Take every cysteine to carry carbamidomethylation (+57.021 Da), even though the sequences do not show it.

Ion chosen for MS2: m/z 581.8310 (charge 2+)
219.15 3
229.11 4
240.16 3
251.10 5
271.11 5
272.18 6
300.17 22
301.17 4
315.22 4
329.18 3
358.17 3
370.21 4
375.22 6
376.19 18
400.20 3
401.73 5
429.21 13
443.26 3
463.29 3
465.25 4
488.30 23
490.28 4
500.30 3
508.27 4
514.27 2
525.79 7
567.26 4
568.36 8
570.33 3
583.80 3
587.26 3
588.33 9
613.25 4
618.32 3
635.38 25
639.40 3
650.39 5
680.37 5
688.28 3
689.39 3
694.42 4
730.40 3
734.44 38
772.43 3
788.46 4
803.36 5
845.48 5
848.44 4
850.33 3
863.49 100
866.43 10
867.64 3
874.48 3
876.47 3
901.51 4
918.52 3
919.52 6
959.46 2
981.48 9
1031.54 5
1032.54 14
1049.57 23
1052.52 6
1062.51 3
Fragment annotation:
- a2, 272.18
- b2, 300.17
- y3, 375.22
- b3, 429.21
- y4, 488.30
- y5, 635.38
- y6, 734.44
- y7-18, 845.48
- y7, 863.49
- y8-18, 1031.54
- y8-17, 1032.54
- y8, 1049.57
Best hit: LWEVFLVEK
Conf.: 99%
Lower-ranked matches: none found
PTMs: none; Molecular formula: C58H87N11O14; Mass error: +3.5 ppm; Explained intensity: 56%; Cleavages seen: 6 of 8; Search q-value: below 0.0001; Residues the ladder does not order: V7-K9

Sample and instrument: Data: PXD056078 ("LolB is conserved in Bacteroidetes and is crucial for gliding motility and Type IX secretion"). Derived from Flavobacterium johnsoniae. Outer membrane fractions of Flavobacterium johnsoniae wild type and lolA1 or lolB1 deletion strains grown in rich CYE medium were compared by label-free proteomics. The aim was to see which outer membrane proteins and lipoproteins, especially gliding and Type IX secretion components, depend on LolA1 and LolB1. Enzymatic digestion was performed using trypsin. Source instrument: timsTOF Pro.